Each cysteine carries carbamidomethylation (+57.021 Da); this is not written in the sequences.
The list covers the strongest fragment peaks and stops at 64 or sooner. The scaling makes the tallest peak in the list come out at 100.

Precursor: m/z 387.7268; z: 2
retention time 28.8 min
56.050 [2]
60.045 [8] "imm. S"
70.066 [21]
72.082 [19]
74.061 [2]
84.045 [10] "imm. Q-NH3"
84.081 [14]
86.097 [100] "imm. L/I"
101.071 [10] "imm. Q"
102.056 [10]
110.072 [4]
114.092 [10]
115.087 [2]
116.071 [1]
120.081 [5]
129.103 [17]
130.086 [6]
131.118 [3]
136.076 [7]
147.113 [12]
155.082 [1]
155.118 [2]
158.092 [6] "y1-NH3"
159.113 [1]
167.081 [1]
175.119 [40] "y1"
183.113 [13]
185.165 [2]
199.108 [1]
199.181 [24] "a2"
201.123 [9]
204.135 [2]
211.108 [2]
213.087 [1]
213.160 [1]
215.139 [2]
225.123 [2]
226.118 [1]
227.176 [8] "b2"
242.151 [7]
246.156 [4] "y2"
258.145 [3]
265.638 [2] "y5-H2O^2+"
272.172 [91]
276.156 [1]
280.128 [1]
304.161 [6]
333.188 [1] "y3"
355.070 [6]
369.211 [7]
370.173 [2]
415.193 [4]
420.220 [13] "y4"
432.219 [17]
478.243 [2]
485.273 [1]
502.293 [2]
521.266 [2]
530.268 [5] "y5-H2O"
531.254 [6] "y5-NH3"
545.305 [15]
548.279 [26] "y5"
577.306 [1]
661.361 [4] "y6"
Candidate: LLQSSAR
Probability: 99%
Next best: none found
Calculated mass: 773.4396 Da | Mass error: -0.7 ppm | Intensity explained: 44% | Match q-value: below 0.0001 | Protein: Regulatory-associated protein of mTOR (Rptor, Q8K4Q0) | Location: 479-485 | Organism: Mus musculus | Precursor neutral mass: 773.439 Da

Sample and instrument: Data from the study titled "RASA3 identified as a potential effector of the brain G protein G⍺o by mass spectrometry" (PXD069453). Source organism: Mus musculus. Experimental condition: material: whole brain lysate immunoprecipitate; treatment: control IgG IP; extract: gel plug in-gel tryptic digest. Digestion protease: trypsin. The measurements were made on Q Exactive Plus.